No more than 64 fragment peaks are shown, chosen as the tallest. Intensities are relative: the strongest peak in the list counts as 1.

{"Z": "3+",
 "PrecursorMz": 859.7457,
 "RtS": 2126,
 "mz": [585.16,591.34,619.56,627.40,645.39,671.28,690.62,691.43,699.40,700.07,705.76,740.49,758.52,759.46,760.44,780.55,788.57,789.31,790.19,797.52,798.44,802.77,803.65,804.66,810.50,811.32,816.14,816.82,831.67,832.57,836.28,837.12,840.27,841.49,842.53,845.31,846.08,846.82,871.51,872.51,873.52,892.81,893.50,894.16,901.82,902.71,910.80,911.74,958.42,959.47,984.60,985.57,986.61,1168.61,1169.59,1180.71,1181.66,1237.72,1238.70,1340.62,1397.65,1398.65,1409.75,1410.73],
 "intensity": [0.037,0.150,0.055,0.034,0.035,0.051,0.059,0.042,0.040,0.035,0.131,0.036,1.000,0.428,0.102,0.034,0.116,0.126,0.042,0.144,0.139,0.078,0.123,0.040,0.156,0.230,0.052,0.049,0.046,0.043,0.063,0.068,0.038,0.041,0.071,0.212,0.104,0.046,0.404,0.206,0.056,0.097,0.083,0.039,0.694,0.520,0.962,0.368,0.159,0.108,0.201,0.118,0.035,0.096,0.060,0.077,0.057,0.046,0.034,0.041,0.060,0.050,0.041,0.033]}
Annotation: 758.52 is y6 | 871.51 is y7 +L | 984.60 is y8 +L | 1180.71 is y10 +PV | 1237.72 is y11 +G | 619.56 is y11^2+ | 1409.75 is y13 +GD | 705.76 is y13^2+ | 810.50 is y15^2+ +PI | 958.42 is b8 | 1168.61 is b10 +PI | 1340.62 is b12 +GD | 1397.65 is b13 +G | 699.40 is b13^2+ | 797.52 is b15^2+ +PV | 910.80 is b17^2+ +LL | 740.49 is y6-18 | 788.57 is b15-18^2+ | 759.46 is y6 iso1 | 872.51 is y7 iso1 | 959.47 is b8 iso1 | 985.57 is y8 iso1 | 1169.59 is b10 iso1 | 1181.66 is y10 iso1 | 1238.70 is y11 iso1 | 1398.65 is b13 iso1 | 1410.73 is y13 iso1
Suggested sequence: ADHYQQNTPIGDGPVLLPDNHYL, probability 90%
Elemental formula: C115H169N31O37; Precursor mass error: -5.5 ppm; Explained intensity: 54%; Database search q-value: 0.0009; From protein: Green fluorescent protein (GFP, P42212); Species: Aequorea victoria; Residues whose order the peaks leave open: A1-T8, P9-I10, G11-D12, P14-V15, P18-L23

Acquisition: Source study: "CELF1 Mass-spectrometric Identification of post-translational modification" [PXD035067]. The sample was taken from Homo sapiens. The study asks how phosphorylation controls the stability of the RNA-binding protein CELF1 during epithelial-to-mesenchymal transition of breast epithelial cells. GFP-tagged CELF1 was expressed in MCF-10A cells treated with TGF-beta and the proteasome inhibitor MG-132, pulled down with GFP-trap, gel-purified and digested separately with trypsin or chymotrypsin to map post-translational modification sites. Conditions of this sample: strain: MCF-10A; material: cells, GFP-CELF1 immunoprecipitate gel band; genotype: overexpression of GFP-tagged wild-type CELF1; extract: chymotrypsin digest. The proteins underwent chymotrypsin digestion. Fragmentation by CID; spectra measured on Orbitrap Fusion Lumos. Fragment masses are of low resolution, good to about 0.5 m/z.